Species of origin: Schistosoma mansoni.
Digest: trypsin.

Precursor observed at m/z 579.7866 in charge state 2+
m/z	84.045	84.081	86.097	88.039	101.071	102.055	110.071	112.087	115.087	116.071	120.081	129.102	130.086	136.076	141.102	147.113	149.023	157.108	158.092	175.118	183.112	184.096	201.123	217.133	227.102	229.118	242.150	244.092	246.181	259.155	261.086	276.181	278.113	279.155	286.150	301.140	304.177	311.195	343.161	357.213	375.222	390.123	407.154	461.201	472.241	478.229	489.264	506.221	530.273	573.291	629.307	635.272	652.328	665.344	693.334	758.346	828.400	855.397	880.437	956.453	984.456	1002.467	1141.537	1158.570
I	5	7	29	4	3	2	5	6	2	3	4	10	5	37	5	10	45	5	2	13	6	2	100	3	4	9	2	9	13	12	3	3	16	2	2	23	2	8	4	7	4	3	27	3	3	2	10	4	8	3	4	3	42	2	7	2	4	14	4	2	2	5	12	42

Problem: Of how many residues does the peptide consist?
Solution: Its length is 8 residues.

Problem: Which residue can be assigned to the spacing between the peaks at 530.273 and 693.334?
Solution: The gap equals 163.061 and corresponds to tyrosine (Y), which has a residue mass of 163.063.

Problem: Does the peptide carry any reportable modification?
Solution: No, none.

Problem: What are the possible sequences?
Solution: RFPEYYQR
Assignment confidence: firm, 99%

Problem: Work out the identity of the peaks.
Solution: 84.045: immonium E-H2O | 101.071: immonium Q | 102.055: immonium E | 112.087: immonium R-NH3 | 120.081: immonium F | 136.076: immonium Y | 157.108: y1-H2O | 158.092: y1-NH3 | 175.118: y1 | 276.181: a2 | 286.150: y2-NH3 | 304.177: b2 | 530.273: b4 | 629.307: y4 | 665.344: a5 | 693.334: b5 | 758.346: y5 | 855.397: y6 | 984.456: b7 | 1002.467: y7 | 1158.570: parent